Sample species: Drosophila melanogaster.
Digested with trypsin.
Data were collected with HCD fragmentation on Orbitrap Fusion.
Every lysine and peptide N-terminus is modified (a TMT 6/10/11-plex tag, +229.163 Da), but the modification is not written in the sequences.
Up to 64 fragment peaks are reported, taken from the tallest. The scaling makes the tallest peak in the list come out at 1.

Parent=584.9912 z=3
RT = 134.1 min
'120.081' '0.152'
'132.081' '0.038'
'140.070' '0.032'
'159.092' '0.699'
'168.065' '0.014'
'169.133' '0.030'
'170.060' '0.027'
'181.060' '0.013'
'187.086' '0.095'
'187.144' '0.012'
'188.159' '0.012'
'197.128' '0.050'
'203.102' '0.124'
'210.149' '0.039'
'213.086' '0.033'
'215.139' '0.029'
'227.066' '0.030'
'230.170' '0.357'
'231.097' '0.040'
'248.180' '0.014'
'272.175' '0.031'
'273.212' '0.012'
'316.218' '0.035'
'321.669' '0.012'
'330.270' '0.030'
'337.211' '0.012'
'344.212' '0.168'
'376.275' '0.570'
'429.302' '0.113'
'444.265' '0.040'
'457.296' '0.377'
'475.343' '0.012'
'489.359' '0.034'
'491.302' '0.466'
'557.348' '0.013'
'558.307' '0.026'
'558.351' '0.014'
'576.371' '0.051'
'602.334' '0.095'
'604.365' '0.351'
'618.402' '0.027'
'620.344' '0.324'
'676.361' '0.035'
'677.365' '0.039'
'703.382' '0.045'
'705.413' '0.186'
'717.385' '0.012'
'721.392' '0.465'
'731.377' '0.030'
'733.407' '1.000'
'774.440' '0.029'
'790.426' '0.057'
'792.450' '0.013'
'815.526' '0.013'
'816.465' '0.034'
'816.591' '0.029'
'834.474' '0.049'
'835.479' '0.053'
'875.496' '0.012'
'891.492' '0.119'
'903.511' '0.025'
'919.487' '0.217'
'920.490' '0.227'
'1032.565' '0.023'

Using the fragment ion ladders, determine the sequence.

Precursor m/z 584.9912 at 3+ works out to 1751.952 Da neutral mass.

y ions read from the C-terminal end; the starting point is water plus a proton (19.018):
y1 376.275: +357.257 = K(+229.16)
y2 491.302: +115.027 = D
y3 620.344: +129.042 = E
y4 721.392: +101.048 = T
y5 834.474: +113.082 = L/I
MH+ minus the last y ion: 918.49 = a gap of unknown composition

b series (read from the N-terminus; start 1.007, a proton):
b1 344.212: +343.205 = N with the terminal +229.16
b2 457.296: +113.084 = L/I
b3 604.365: +147.069 = F
b4 733.407: +129.042 = E
b5 919.487: +186.080 = W
b6 1032.565: +113.078 = L/I

The matching sequence is NLFEWLTEDK, which has a calculated mass of 1751.950 Da. The mass differences alone cannot distinguish L from I.

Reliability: almost certain
Peak labels:
120.081  F immonium
159.092  W immonium
187.144  LT-CO internal
197.128  LT-H2O internal
203.102  TE-CO internal
213.086  TE-H2O internal
215.139  LT internal
230.170  tag ion
231.097  TE internal
316.218  a1
344.212  b1
376.275  y1
429.302  a2
457.296  b2
491.302  y2
576.371  a3
602.334  y3-H2O
604.365  b3
620.344  y3
703.382  y4-H2O
705.413  a4
721.392  y4
733.407  b4
816.465  y5-H2O
834.474  y5
835.479  y5 M+1
891.492  a5
919.487  b5
920.490  b5 M+1
1032.565  b6